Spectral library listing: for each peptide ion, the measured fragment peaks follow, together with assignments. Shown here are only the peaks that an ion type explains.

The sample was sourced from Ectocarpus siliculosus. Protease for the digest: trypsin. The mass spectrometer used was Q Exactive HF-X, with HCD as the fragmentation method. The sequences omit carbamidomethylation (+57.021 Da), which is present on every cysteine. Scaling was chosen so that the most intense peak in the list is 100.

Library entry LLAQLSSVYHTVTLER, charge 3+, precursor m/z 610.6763
[136.076,34%] = Y immonium
[157.134,8%] = internal-LA-28
[173.129,6%] = internal-LS-28
[175.119,23%] = y1
[183.113,5%] = internal-LS-18
[185.129,11%] = internal-LA
[199.181,100%] = a2
[200.103,40%] = internal-AQ
[201.124,7%] = internal-LS
[227.176,50%] = b2
[298.212,9%] = b3
[313.188,15%] = internal-LAQ
[419.236,5%] = y7-18^2+
[426.274,8%] = b4
[428.238,10%] = y7^2+
[500.762,5%] = y8-18^2+
[509.770,8%] = y8^2+
[518.297,12%] = y4
[559.313,5%] = y9^2+
[602.822,11%] = y10^2+
[617.365,11%] = y5
[637.329,7%] = y11-18^2+
[646.337,29%] = y11^2+
[693.872,6%] = y12-18^2+
[702.878,28%] = y12^2+
[718.409,28%] = y6
[757.902,7%] = y13-18^2+
[758.396,24%] = y13-17^2+
[766.907,7%] = y13^2+
[793.417,5%] = y14-18^2+
[793.919,6%] = y14-17^2+
[802.427,40%] = y14^2+
[855.471,32%] = y7
[858.974,5%] = y15^2+
[1018.532,31%] = y8
[1117.601,6%] = y9
[1204.640,11%] = y10
[1291.666,17%] = y11
[1404.755,7%] = y12
Reliability: confident, 99%